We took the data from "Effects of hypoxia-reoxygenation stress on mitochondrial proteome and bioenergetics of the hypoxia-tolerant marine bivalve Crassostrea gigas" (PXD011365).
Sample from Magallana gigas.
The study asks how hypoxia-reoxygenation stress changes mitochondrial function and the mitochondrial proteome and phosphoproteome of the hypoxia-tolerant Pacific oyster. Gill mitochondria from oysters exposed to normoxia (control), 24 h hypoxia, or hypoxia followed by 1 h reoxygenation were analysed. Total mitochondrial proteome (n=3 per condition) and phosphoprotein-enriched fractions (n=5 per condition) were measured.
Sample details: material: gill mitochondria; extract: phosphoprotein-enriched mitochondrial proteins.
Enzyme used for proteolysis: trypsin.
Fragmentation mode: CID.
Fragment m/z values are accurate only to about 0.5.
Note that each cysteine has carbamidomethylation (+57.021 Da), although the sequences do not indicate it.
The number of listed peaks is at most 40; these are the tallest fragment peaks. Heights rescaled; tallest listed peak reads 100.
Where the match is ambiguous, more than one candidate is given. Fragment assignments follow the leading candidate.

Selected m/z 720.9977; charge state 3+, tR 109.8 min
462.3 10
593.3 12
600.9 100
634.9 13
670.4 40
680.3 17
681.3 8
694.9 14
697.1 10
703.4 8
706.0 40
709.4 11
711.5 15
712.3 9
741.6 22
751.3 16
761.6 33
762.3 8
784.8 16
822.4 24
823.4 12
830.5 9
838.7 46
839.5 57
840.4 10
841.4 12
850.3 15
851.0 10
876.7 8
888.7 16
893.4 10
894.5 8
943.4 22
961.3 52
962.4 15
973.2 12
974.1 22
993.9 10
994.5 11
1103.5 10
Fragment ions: 462.3 = y3 +WTR, 593.3 = y4 +M, 680.3 = y5 +S, 751.3 = y6 +A, 822.4 = y7 +A, 893.4 = y8 +A, 1103.5 = y10 +PL, 600.9 = y11++ +P, 961.3 = b8, 634.9 = b11++ +PPL, 670.4 = b12++ +A, 706.0 = b13++ +A, 741.6 = b14++ +A, 784.8 = b15++ +S, 850.3 = b16++ +M, 943.4 = b17++ +W, 841.4 = b16-H2O++, 993.9 = b18++ or y18-H2O++, 681.3 = y5 iso1, 823.4 = y7 iso1, 962.4 = b8 iso1
Leading candidate: RQEGEDDMPPLAAASMWTR
ID confidence: 99%
Modified residues: none
Formula: C90H141N27O31S2
Error: -0.7 ppm
Backbone bonds with an ion: 9 of 18
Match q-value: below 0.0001
From protein: GOLD domain-containing protein (A0A8W8HQU6)
Protein positions: 38-56
Neutral mass: 2159.971 Da